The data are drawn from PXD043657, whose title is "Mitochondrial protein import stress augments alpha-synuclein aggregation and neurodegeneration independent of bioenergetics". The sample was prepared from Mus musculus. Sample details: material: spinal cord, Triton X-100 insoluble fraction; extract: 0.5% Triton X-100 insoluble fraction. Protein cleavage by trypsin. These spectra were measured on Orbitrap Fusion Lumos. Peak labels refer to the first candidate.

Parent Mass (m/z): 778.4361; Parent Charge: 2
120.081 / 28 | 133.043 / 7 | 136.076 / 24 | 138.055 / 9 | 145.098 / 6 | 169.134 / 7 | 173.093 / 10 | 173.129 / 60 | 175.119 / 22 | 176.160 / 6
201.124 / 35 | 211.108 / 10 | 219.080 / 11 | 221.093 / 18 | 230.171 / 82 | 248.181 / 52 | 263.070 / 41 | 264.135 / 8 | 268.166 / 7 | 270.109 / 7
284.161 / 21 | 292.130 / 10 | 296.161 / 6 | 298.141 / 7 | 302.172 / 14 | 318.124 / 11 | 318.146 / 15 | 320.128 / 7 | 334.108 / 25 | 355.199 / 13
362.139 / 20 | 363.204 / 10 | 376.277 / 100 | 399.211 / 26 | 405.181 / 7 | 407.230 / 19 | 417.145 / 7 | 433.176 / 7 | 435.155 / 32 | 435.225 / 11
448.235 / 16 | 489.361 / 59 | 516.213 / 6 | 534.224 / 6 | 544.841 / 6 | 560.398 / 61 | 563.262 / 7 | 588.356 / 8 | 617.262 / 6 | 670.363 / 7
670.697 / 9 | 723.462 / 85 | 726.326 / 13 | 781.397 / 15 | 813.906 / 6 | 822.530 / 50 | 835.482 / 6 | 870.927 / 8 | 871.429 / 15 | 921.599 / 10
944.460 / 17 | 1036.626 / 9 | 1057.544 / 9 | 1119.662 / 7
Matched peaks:
  376.277 y(1) +K[+229.1629]
  489.361 y(2) +L
  560.398 y(3) +A
  723.462 y(4) +Y
  822.530 y(5) +V
  921.599 y(6) +V
  1036.626 y(7) +D
  201.124 b(2) +TV
  302.172 b(3) +T
  1119.662 y(8)-64
  284.161 b(3)-18
  355.199 b(4)-18
  617.262 b(6)-18
  173.129 a(2)
  145.098 TA-28 internal
  173.093 TA internal
  219.080 AM[+15.9949] internal
  263.070 M[+15.9949]D internal
  320.128 TAM[+15.9949] internal
  334.108 AM[+15.9949]D internal
  362.139 M[+15.9949]DV internal
  433.176 AM[+15.9949]DV internal
  435.155 TAM[+15.9949]D internal
  136.076 Imm-Y
  230.171 intact tag
Shortlist:
  TVTAM[+15.9949]DVVYALK[+229.1629] [very strong, 99%]
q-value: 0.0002
Observed mass: 1554.858 Da
Stretches of unproven order: T1-V2, A4-M5